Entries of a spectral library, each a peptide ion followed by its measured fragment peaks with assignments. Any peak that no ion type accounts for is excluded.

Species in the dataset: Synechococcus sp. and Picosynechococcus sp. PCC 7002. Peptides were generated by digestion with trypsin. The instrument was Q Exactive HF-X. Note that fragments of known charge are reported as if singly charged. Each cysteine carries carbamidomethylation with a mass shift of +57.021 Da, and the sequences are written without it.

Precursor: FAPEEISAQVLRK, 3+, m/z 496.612
    219.113:35 = b2
    303.212:12 = y2
    316.165:58 = b3
    356.144:90 = PEE internal
    416.298:47 = y3
    423.908:16 = y11+++
    445.207:19 = b4
    469.230:36 = PEEI internal
    515.367:51 = y4
    556.260:17 = PEEIS internal
    626.393:15 = y5-NH3
    635.359:16 = y11++
    643.424:32 = y5
    714.462:26 = y6
    801.492:100 = y7
    914.581:28 = y8
    1043.615:59 = y9
    1172.653:24 = y10
Match confidence: firm

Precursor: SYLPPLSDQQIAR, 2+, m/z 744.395
    223.109:18 = a2
    251.102:18 = b2
    514.278:3 = y9++
    615.349:6 = y5
    817.413:8 = y7
    930.492:3 = y8
    1027.547:22 = y9
    1124.602:100 = y10
Match confidence: firm

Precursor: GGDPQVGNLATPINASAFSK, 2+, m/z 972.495
    226.118:81 = PQ internal
    234.145:15 = y2
    325.186:31 = PQV internal
    341.145:8 = DPQ internal
    344.156:8 = NASA internal
    381.211:21 = y3
    452.247:14 = y4
    455.189:29 = b5
    537.225:7 = b6-NH3
    539.281:19 = y5
    554.257:57 = b6
    609.337:14 = PQVGNL internal
    610.315:9 = y6
    724.360:15 = y7
    821.376:9 = b9-NH3
    838.405:15 = b9
    909.430:9 = b10
    934.495:100 = y9
    1010.495:8 = b11
    1035.542:54 = y10
    1106.575:71 = y11
    1219.654:16 = y12
    1390.727:95 = y14
    1489.788:19 = y15
Match confidence: firm

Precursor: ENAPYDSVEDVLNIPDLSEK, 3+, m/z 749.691
    200.139:7 = LN-CO internal
    201.123:4 = LS internal
    213.086:10 = PD internal
    226.082:11 = b2-H2O
    227.065:5 = b2-NH3
    228.134:12 = LN internal
    244.093:8 = b2
    245.076:9 = ED internal
    258.145:3 = y2-H2O
    297.117:6 = b3-H2O
    315.128:6 = b3
    326.170:7 = IPD internal
    344.142:5 = VED internal
    344.676:4 = y6++
    363.186:10 = y3
    376.148:22 = PYD internal
    447.186:3 = APYD internal
    463.183:3 = PYDS internal
    476.271:9 = y4
    542.241:4 = PDLSE internal
    670.332:4 = y6-H2O
    688.348:100 = y6
    691.287:3 = PYDSVE internal
    759.285:4 = b7-H2O
    777.298:5 = b7
    801.429:17 = y7
    859.350:4 = b8-NH3
    876.370:4 = b8
    898.446:5 = y8-NH3
    915.472:37 = y8
    1011.522:5 = y9-NH3
    1028.566:16 = y9
    1120.442:13 = b10
    1219.512:5 = b11
Match confidence: firm

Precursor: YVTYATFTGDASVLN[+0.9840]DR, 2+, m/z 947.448
    201.124:4 = VT internal
    235.107:7 = YA internal
    235.144:33 = a2
    237.123:12 = TY-CO internal
    263.138:27 = b2
    265.118:15 = TY internal
    290.146:100 = y2
    318.145:4 = TYA-H2O internal
    336.154:13 = TYA internal
    346.175:19 = b3-H2O
    364.187:15 = b3
    405.172:20 = y3
    435.225:6 = VTYA internal
    483.222:4 = YATF internal
    509.236:6 = b4-H2O
    518.257:8 = y4
    704.361:6 = y6
    775.394:16 = y7
    890.417:6 = y8
    1048.486:32 = y10
    1195.547:30 = y11
    1278.594:4 = y12-H2O
    1296.600:41 = y12
    1367.643:27 = y13
    1530.704:8 = y14
    1631.751:9 = y15
Match confidence: firm